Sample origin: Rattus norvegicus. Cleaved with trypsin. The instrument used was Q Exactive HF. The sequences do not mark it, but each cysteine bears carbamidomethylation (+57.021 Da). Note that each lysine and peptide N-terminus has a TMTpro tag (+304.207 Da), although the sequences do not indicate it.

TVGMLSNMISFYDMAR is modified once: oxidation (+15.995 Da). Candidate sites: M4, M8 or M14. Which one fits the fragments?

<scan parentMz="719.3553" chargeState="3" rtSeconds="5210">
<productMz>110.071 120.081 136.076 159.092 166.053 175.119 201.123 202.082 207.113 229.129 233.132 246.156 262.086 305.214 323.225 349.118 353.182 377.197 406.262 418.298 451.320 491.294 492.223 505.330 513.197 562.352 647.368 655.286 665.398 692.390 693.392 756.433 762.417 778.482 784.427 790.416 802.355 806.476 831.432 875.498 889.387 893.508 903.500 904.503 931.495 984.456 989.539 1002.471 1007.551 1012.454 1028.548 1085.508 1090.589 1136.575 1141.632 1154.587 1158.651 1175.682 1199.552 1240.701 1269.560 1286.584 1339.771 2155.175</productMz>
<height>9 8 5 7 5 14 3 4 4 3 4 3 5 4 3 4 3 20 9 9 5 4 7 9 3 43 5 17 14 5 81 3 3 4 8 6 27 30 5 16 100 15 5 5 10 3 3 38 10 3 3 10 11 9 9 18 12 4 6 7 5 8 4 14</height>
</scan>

The site is M8, that is, TVGMLSNM[Oxidation]ISFYDMAR. b4 at 693.392, b5 at 806.476 and b6 at 893.508: consistent with M8, not with M4. Localization to M8 is in line with y6 at 802.355, y7 at 889.387 and y8 at 1002.471; localization to M14 is not.

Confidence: high
Marked peaks: y7 = 889.387, b4 = 693.392, b3 = 562.352, y8 = 1002.471, b5 = 806.476, y6 = 802.355, y3 = 377.197, b8 = 1154.587, y5 = 655.286, b6-H2O = 875.498, b6 = 893.508, y1 = 175.119, a4 = 665.398, b8-CH4SO = 1090.589, b7 = 1007.551, y9-CH4SO = 1085.508, b2 = 505.330, b8-H2O = 1136.575, b1 = 406.262, F immonium = 120.081, y11-CH4SO = 1286.584, y4 = 492.223, y10-CH4SO = 1199.552, int. NM[Oxidation] = 262.086, Y immonium = 136.076, a5 = 778.482, tag ion = 305.214, int. SN = 202.082, int. SNM[Oxidation] = 349.118, y2 = 246.156, int. LS = 201.123, y8-H2O = 984.456, int. SFYD = 513.197, y2-NH3 = 229.129, b7-H2O = 989.539